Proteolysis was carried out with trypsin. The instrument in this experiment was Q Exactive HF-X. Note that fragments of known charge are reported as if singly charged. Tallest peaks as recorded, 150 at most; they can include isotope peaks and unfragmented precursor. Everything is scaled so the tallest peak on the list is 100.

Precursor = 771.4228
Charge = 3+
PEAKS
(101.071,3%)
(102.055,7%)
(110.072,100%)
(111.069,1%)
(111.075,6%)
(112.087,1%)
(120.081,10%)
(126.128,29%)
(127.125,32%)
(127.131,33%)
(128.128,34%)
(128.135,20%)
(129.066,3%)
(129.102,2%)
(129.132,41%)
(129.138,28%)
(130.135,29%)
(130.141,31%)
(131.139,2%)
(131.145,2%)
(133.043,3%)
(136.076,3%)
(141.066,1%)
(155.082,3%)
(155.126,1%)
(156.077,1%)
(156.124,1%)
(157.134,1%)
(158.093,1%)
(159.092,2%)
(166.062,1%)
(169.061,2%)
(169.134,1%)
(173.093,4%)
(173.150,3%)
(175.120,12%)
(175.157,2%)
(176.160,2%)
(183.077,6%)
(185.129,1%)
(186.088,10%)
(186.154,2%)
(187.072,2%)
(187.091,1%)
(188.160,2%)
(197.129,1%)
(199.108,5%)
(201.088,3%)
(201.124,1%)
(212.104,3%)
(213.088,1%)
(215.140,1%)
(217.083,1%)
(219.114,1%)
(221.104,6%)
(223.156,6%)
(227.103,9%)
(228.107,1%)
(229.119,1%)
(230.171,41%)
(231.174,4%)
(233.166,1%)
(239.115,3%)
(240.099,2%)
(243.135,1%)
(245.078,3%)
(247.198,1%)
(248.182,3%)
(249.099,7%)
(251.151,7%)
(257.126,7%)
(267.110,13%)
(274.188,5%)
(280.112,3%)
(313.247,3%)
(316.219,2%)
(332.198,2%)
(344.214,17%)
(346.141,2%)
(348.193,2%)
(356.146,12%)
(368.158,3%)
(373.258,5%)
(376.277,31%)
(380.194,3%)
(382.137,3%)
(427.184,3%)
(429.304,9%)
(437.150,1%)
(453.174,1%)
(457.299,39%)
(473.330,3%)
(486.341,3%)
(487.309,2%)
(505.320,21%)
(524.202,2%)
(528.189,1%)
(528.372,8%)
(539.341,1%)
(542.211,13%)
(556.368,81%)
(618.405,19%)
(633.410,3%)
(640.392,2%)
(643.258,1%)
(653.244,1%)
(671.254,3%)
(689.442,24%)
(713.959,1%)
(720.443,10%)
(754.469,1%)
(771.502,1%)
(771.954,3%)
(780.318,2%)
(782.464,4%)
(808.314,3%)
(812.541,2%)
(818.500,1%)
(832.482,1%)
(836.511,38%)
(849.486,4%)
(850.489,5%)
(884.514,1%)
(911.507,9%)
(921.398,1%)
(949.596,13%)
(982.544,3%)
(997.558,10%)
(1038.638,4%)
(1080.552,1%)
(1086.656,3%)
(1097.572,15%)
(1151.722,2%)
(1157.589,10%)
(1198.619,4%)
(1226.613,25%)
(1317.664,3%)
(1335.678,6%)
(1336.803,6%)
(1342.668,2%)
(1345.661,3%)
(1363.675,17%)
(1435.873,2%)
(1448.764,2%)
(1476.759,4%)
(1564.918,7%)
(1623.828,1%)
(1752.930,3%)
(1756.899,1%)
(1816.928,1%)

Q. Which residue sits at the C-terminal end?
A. K (lysine).

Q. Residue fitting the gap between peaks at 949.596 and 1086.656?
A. The spacing of 137.060 matches histidine (H), whose residue mass is 137.059.

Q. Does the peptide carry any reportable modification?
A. Modified: yes (a TMT 6/10/11-plex tag on the N-terminus and a TMT 6/10/11-plex tag on K16).

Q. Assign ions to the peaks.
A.
| m/z | ion |
|---|---|
| 376.277 | y1 +K(tmt) |
| 505.320 | y2 +E |
| 618.405 | y3 +L |
| 689.442 | y4 +A |
| 836.511 | y5 +F |
| 949.596 | y6 +L |
| 1086.656 | y7 +H |
| 1756.899 | y13 |
| 344.214 | b1 +(tmt)-N |
| 457.299 | b2 +L |
| 556.368 | b3 +V |
| 782.464 | b5 +PE |
| 911.507 | b6 +E |
| 982.544 | b7 +A |
| 1097.572 | b8 +D |
| 1226.613 | b9 +E |
| 1363.675 | b10 +H |
| 1476.759 | b11 +L |
| 1623.828 | b12 +F |
| 487.309 | y2-H2O |
| 818.500 | y5-H2O |
| 539.341 | b3-NH3 |
| 1080.552 | b8-NH3 |
| 1345.661 | b10-H2O |
| 316.219 | a1 |
| 429.304 | a2 |
| 528.372 | a3 |
| 754.469 | a5 |
| 1198.619 | a9 |
| 1335.678 | a10 |
| 1448.764 | a11 |
| 157.134 | int AL-CO |
| 169.134 | int VP-CO |
| 173.093 | int EA-CO |
| 183.077 | int EA-H2O |
| 185.129 | int AL |
| 187.072 | int AD |
| 197.129 | int VP |
| 199.108 | int PE-CO |
| 201.088 | int EA |
| 215.140 | int LE-CO |
| 217.083 | int DE-CO |
| 219.114 | int FA |
| 223.156 | int HL-CO |
| 227.103 | int PE |
| 239.115 | int EH-CO |
| 243.135 | int LE |
| 245.078 | int DE |
| 249.099 | int EH-H2O |
| 251.151 | int HL |
| 267.110 | int EH |
| 332.198 | int LFA |
| 356.146 | int PEE |
| 380.194 | int EHL |
| 382.137 | int DEH |
| 427.184 | int PEEA |
| 453.174 | int ADEH |
| 542.211 | int PEEAD |
| 671.254 | int PEEADE |
| 102.055 | imm. E |
| 110.072 | imm. H |
| 120.081 | imm. F |
| 230.171 | cleaved tag |
| 126.128 | tag reporter |
| 127.125 | tag reporter |
| 127.131 | tag reporter |
| 128.128 | tag reporter |
| 128.135 | tag reporter |
| 129.132 | tag reporter |
| 129.138 | tag reporter |
| 130.135 | tag reporter |
| 130.141 | tag reporter |
| 131.139 | tag reporter |
| 131.145 | tag reporter |
| 111.075 | imm. H iso1 |
| 228.107 | int PE iso1 |
| 231.174 | cleaved tag iso1 |

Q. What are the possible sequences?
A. (tmt)-NLVPEEADEHLFALEK(tmt)
Certainty: confident

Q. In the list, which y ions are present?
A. y1, y2, y3, y4, y5, y6, y7 and y13.

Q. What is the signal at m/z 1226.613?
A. At m/z 1226.613: b9, corresponding to the first 9 residues (NLVPEEADE), charge 1+.